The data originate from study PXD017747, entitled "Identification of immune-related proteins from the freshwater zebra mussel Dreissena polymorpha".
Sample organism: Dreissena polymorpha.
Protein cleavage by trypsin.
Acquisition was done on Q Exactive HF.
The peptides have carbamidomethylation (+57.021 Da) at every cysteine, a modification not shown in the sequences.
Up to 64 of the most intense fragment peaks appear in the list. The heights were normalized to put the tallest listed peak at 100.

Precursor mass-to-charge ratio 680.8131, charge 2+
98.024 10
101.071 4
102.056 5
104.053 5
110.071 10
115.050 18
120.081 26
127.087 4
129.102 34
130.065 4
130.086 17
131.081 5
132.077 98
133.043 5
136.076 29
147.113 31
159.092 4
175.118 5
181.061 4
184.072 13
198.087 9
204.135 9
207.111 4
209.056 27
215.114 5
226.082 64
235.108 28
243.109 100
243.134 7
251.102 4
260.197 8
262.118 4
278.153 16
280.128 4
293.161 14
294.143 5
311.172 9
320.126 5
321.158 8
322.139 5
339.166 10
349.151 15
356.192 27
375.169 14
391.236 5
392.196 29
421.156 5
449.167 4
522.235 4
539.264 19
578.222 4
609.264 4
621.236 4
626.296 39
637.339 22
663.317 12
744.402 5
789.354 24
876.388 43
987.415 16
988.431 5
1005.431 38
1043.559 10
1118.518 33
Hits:
1. NQLESYSFNMK (confident, 99%)
Mods: none; Chemical formula: C59H89N15O20S; Calculated mass: 1359.6129 Da; Precursor mass error: -0.9 ppm; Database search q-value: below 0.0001; Observed mass: 1359.612 Da; Residues the ladder does not order: N1-Q2
Peak assignments: imm. Q = 101.071; imm. E = 102.056; imm. M = 104.053; imm. F = 120.081; y(1)-H2O = 129.102; y(1)-NH3 = 130.086; imm. Y = 136.076; y(1) = 147.113; SF-CO internal = 207.111; a(2) = 215.114; b(2)-NH3 = 226.082; SF internal = 235.108; b(2) = 243.109; LE internal = 243.134; SY internal = 251.102; FN internal = 262.118; y(2) = 278.153; b(3)-NH3 = 339.166; SFN internal = 349.151; b(3) = 356.192; y(3)-NH3 = 375.169; y(3) = 392.196; y(4)-NH3 = 522.235; y(4) = 539.264; y(5)-NH3 = 609.264; y(5) = 626.296; y(6) = 789.354; y(7) = 876.388; y(8)-H2O = 987.415; y(8) = 1005.431; y(9) = 1118.518